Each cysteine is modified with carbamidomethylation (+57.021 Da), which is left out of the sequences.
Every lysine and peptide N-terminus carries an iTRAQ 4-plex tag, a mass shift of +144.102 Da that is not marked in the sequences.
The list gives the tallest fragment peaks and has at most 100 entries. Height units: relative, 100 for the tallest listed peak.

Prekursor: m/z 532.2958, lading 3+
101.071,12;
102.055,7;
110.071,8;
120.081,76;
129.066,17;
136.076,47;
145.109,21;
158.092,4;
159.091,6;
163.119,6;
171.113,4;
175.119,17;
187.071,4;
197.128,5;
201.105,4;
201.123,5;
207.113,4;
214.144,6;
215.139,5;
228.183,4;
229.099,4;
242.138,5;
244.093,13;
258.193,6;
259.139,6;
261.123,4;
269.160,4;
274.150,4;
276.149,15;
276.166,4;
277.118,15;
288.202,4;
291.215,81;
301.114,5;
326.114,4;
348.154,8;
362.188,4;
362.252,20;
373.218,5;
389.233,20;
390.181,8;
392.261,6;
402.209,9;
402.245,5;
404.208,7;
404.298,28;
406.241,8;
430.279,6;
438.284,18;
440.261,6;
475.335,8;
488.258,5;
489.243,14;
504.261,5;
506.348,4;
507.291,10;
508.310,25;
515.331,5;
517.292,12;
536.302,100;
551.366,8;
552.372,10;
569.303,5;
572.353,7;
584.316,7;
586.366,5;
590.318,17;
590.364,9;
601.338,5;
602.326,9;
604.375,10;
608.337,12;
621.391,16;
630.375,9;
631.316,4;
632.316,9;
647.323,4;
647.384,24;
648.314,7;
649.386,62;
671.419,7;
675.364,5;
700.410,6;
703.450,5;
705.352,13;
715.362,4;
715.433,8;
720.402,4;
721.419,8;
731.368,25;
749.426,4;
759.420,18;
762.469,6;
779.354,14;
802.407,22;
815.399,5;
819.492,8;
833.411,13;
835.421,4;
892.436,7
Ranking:
- EVMQM[Oxidation]LVELAK (85%)
Monoisotopic mass: 1593.8714 Da
Cleavages seen: 10 of 10
Measured neutral mass: 1593.866 Da
Residues whose order the peaks leave open: none
Matched peaks: 101.071 imm(Q); 102.055 imm(E); 145.109 whole tag; 274.150 b1; 291.215 y1; 362.252 y2; 373.218 b2; 475.335 y3; 504.261 b3; 586.366 y4-18; 604.375 y4; 632.316 b4; 703.450 y5; 779.354 b5; 892.436 b6

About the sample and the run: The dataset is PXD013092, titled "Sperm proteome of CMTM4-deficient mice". The biological material was derived from Mus musculus. Conditions of this sample: material: sperm; itraq mix: Cmtm4 knockout and wild type. For digestion, trypsin was used. Spectrometer: Q Exactive.